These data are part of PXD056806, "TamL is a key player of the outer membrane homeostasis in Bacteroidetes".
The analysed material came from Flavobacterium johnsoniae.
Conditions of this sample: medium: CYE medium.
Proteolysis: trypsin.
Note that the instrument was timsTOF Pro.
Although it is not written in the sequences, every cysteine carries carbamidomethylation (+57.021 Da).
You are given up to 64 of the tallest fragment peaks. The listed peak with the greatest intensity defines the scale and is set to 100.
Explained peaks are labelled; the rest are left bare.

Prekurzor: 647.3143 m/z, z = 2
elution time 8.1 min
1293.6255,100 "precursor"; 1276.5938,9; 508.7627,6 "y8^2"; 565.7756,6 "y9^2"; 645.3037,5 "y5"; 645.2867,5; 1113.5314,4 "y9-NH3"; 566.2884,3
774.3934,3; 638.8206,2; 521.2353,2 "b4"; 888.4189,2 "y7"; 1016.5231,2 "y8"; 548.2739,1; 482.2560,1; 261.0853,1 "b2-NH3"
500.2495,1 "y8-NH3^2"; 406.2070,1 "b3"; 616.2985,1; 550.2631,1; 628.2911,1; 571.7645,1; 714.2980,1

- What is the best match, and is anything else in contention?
  YNKDKYSGYR
Estimated confidence: 0.99

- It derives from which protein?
  TonB-dependent receptor (BKM63_07250, A0A1J7BVF0), residues 580 to 589 (not unique: other genes encoding it, 1).